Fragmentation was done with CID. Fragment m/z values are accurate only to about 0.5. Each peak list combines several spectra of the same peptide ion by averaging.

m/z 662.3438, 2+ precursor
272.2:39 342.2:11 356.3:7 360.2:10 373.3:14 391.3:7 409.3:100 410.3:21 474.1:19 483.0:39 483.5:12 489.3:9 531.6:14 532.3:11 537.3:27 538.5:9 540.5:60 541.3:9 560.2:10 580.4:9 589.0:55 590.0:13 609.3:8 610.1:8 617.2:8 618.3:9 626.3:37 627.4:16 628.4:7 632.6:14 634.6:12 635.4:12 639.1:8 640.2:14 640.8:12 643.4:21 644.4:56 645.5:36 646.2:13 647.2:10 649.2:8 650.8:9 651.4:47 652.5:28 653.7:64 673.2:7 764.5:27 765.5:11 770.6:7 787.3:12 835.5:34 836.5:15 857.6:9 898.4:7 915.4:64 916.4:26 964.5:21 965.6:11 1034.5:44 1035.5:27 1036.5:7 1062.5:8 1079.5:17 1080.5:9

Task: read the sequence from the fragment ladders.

At charge 2+, a precursor m/z of 662.3438 gives a neutral mass of 1322.673 Da.

y ladder from the C-terminus, baseline water + proton = 19.018:
y2 272.2: +253.2 = a mass that would fit P + R
y3 409.3: +137.1 = H
y4 537.3: +128.0 = K/Q
y5 651.4: +114.1 = N
y6 764.5: +113.1 = L/I
y7 835.5: +71.0 = A
y8 964.5: +129.0 = E
y9 1079.5: +115.0 = D
From: last y ion; to: whole peptide (MH+); difference: 244.2 = a mass that would fit D + E, or F + P, or L/I + M, or M(+15.99) + P

From a start of one proton (1.007), the b ions read from the N-terminal end:
b? 360.2: +359.2 = unidentified residues
b? 489.3: +129.1 = E
b? 560.2: +70.9 = A
b? 673.2: +113.0 = L/I
b? 787.3: +114.1 = N
b? 915.4: +128.1 = K/Q
(MH+ - H2O) less the final b ion: 390.3 = unidentified residues

Together the steps give {244.2}DEALN(K/Q)H{253.2}, with each open stretch written as its mass. L stands for leucine or isoleucine, which have the same mass.

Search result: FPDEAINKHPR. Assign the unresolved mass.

FP accounts for the 244.2 gap (calc. 244.121).
PR accounts for the 253.2 gap (calc. 253.154).
Peptide mass: 1322.673 Da (calculated).

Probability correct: 99%
Annotated peaks: 272.2: y2, 342.2: b3-H2O, 360.2: b3, 391.3: y3-H2O, 409.3: y3, 410.3: y3 isotope, 483.0: y8++, 489.3: b4, 537.3: y4, 540.5: y9++, 560.2: b5, 589.0: y10++, 651.4: y5, 653.7: precursor-H2O++, 673.2: b6, 764.5: y6, 765.5: y6 isotope, 787.3: b7, 835.5: y7, 836.5: y7 isotope, 898.4: b8-NH3, 915.4: b8, 916.4: b8 isotope, 964.5: y8, 965.6: y8 isotope, 1034.5: b9-H2O, 1062.5: y9-NH3, 1079.5: y9, 1080.5: y9 isotope